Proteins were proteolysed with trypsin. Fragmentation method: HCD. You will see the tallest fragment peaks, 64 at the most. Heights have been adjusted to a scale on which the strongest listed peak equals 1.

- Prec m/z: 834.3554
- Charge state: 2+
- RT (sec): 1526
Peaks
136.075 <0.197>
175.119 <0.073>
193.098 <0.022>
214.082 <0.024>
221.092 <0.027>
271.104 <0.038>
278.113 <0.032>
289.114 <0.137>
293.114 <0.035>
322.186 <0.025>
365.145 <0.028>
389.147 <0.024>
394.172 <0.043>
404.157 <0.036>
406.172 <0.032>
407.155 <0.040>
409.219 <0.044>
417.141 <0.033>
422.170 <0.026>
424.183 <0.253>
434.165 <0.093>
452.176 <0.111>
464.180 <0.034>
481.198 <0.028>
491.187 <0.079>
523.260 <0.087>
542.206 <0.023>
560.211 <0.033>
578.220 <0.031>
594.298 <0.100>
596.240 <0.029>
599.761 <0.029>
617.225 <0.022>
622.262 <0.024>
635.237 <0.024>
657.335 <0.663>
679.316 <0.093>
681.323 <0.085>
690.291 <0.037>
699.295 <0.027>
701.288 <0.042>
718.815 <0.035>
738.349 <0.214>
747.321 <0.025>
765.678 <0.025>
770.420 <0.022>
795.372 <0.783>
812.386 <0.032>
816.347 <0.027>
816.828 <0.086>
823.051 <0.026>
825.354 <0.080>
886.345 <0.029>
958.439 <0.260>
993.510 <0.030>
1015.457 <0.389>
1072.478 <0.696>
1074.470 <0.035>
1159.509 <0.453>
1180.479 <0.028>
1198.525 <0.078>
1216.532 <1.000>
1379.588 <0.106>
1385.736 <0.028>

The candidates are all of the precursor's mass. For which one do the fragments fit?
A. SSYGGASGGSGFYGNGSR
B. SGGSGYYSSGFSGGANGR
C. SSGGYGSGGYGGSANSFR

Candidate C. Matched b and y ions stand at 4 for A, 5 for B and 19 for C.

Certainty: very strong, 99%
Annotated peaks: 175.119: y(1) +R, 322.186: y(2) +F, 409.219: y(3) +S, 523.260: y(4) +N, 594.298: y(5) +A, 681.323: y(6) +S, 738.349: y(7) +G, 795.372: y(8) +G, 958.439: y(9) +Y, 1015.457: y(10) +G, 1072.478: y(11) +G, 1159.509: y(12) +S, 1216.532: y(13) +G, 1379.588: y(14) +Y, 690.291: y(14)^2, 718.815: y(15)^2 +G, 747.321: y(16)^2 +G, 289.114: b(4), 452.176: b(5) +Y, 1198.525: y(13)-H2O, 599.761: y(13)-H2O^2, 214.082: b(3)-H2O, 271.104: b(4)-H2O, 434.165: b(5)-H2O, 491.187: b(6)-H2O, 578.220: b(7)-H2O, 635.237: b(8)-H2O, 424.183: a(5), 825.354: precursor-H2O^2, 193.098: internal GY-CO, 221.092: internal GY, 278.113: internal GGY, 365.145: internal SGGY, 136.075: immonium Y